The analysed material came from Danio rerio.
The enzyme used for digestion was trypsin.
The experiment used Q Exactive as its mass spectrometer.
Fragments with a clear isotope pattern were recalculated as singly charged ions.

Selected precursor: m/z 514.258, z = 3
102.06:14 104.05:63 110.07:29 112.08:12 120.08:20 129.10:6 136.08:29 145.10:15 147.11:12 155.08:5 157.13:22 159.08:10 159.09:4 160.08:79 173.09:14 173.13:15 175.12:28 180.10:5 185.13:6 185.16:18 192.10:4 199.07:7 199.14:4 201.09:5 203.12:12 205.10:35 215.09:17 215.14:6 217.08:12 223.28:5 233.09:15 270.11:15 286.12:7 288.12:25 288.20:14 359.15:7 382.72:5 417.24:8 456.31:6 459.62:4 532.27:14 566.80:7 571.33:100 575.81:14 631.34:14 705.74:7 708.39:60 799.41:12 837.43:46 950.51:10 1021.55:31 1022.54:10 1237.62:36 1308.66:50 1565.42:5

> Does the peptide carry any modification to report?
Nope.

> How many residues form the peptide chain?
Residue count: 13.

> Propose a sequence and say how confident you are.
MTASEALEHPWLR
Estimated confidence: 0.99

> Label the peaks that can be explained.
imm E (102.06) | imm M (104.05) | imm H (110.07) | TA-CO internal (145.10) | TA-H2O internal (155.08) | AL-CO internal (157.13) | AS internal (159.08) | imm W (159.09) | TA internal (173.09) | y1 (175.12) | AL internal (185.13) | SE-H2O internal (199.07) | EA internal (201.09) | a2 (205.10) | b2-H2O (215.09) | SE internal (217.08) | b2 (233.09) | ASE-H2O internal (270.11) | b3-H2O (286.12) | ASE internal (288.12) | y2 (288.20) | ASEA internal (359.15) | y9-H2O++ (566.80) | y4 (571.33) | y9++ (575.81) | y5 (708.39) | y6 (837.43) | y7 (950.51) | y8 (1021.55) | y10 (1237.62) | y11 (1308.66)

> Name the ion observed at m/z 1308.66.
Peak at m/z 1308.66, assigned y11: the last 11 residues (ASEALEHPWLR), charge 1+.

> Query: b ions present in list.
b2.